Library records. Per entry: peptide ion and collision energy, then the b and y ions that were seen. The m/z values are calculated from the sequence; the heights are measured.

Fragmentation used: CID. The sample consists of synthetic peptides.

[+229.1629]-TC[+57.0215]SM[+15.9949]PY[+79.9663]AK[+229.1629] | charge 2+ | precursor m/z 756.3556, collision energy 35
> 331.22 <2.0> (b1+)
> 376.28 <3.0> (y1+)
> 447.31 <1.0> (y2+)
> 491.25 <3.0> (b2+)
> 578.28 <4.0> (b3+)
> 725.32 <100.0> (b4+)
> 787.40 <23.0> (y4+)
> 934.43 <2.0> (y5+)
> 1021.46 <2.0> (y6+)
> 1136.44 <1.0> (b7+)

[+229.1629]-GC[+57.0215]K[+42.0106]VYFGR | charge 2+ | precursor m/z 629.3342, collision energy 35
> 232.14 <7.0> (y2+)
> 287.19 <5.0> (b1+)
> 321.17 <5.0> (y5++)
> 358.70 <9.0> (b4++)
> 379.21 <17.0> (y3+)
> 406.23 <2.0> (y6++)
> 440.23 <12.0> (b5++)
> 447.22 <12.0> (b2+)
> 486.24 <5.0> (y7++)
> 513.77 <26.0> (b6++)
> 542.27 <67.0> (y4+)
> 617.33 <53.0> (b3+)
> 641.34 <32.0> (y5+)
> 716.40 <100.0> (b4+)
> 811.45 <26.0> (y6+)
> 879.46 <95.0> (b5+)
> 971.48 <26.0> (y7+)
> 1026.53 <33.0> (b6+)
> 1083.55 <31.0> (b7+)

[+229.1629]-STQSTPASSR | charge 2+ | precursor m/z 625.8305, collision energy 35
> 262.15 <5.0> (y2+)
> 317.20 <17.0> (b1+)
> 349.18 <10.0> (y3+)
> 353.18 <6.0> (y7++)
> 417.21 <10.0> (y8++)
> 418.25 <21.0> (b2+)
> 420.22 <8.0> (y4+)
> 517.27 <52.0> (y5+)
> 546.31 <40.0> (b3+)
> 618.32 <19.0> (y6+)
> 633.34 <19.0> (b4+)
> 705.35 <38.0> (y7+)
> 734.39 <100.0> (b5+)
> 831.44 <2.0> (b6+)
> 833.41 <24.0> (y8+)
> 902.48 <39.0> (b7+)
> 934.46 <35.0> (y9+)
> 989.51 <20.0> (b8+)
> 1076.54 <33.0> (b9+)

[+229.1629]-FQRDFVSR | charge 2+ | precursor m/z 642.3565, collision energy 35
> 262.15 <2.0> (y2+)
> 361.22 <1.0> (y3+)
> 377.24 <5.0> (b1+)
> 388.72 <13.0> (b4++)
> 454.24 <2.0> (y7++)
> 462.25 <5.0> (b5++)
> 505.30 <5.0> (b2+)
> 508.29 <100.0> (y4+)
> 511.78 <10.0> (b6++)
> 555.30 <21.0> (b7++)
> 623.31 <20.0> (y5+)
> 661.40 <10.0> (b3+)
> 776.43 <89.0> (b4+)
> 779.42 <1.0> (y6+)
> 907.47 <4.0> (y7+)
> 923.49 <2.0> (b5+)
> 1022.56 <6.0> (b6+)
> 1109.59 <16.0> (b7+)